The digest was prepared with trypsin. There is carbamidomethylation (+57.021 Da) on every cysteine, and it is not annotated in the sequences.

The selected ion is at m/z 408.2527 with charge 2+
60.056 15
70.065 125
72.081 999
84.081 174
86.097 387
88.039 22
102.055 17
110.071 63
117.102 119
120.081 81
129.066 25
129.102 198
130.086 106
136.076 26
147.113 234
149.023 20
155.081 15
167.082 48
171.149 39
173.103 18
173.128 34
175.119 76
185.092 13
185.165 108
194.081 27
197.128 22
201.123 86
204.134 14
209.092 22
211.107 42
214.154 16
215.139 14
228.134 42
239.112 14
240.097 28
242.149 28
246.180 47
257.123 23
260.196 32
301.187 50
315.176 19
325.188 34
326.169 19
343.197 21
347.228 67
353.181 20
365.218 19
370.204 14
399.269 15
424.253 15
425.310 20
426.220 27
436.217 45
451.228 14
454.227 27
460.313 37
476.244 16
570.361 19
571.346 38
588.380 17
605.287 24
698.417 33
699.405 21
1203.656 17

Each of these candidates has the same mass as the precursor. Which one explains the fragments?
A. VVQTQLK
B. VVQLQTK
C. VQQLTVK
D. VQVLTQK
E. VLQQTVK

VQQLTVK, listed as C.

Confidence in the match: confident, 98%
Peak annotations:
mz,ion
72.081,imm(V)
84.081,imm(K-NH3)
86.097,imm(L/I)
129.102,y1-H2O
130.086,y1-NH3
147.113,y1
173.128,internal TV-CO
197.128,internal LT-H2O
201.123,internal TV
211.107,b2-NH3
214.154,internal QL-CO
215.139,internal LT
228.134,b2
242.149,internal QL
246.180,y2
257.123,internal QQ
325.188,internal QLT-H2O
343.197,internal QLT
347.228,y3
460.313,y4
570.361,y5-H2O
571.346,y5-NH3
698.417,y6-H2O
699.405,y6-NH3